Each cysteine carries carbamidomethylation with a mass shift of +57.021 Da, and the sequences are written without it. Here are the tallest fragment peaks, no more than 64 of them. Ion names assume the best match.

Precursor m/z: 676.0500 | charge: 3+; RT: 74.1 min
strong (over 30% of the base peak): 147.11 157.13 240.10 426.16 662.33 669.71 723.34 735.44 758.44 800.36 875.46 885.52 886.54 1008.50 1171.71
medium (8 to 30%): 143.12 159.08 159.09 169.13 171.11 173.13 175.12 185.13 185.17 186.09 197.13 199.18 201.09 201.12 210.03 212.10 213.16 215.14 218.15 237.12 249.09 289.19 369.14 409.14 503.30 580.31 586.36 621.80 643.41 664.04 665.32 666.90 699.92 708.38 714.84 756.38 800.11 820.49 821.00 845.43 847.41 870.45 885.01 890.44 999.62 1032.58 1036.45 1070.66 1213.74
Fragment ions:
mz,ion
735.44,y14++
240.10,b2-NH3+
669.71,precursor-H2O+++
1171.71,y11+
157.13,int(IA-CO)
147.11,y1+
886.54,y8+
885.52,y17++ 13C
426.16,b4-NH3+
723.34,b7-H2O+
1008.50,b10-H2O+
758.44,y7+
586.36,y11++
999.62,y9+
1070.66,y10+
289.19,y3+
186.09,int(AN)
885.01,y17++
197.13,int(IT-H2O)
201.12,y2-NH3+
820.49,y16++
185.13,int(IA)
699.92,y13++
218.15,y2+
643.41,y6+
215.14,int(IT)
171.11,int(GI)
143.12,int(GI-CO)
369.14,b3-NH3+
Best hit: QQEGIANITALKDQLLAAK at M+1 0.90
Formula: C88H153N25O29 | Calculated monoisotopic mass: 2024.1266 Da | Backbone bonds with an ion: 13 of 18 | Neutral mass: 2025.128 Da (M+1 peak) | Residues the ladder does not order: G4-I5, N7-I8, Q14-L16

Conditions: Organism of origin: Homo sapiens. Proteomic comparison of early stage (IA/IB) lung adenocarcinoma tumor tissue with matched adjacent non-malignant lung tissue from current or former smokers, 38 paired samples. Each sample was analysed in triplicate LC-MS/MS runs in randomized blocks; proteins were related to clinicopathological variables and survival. Sample conditions: material: lung tissue; clinical group: lung adenocarcinoma tumor; method: nanoLC-MS/MS, Q Exactive Plus, data-dependent, label-free. These are HCD spectra.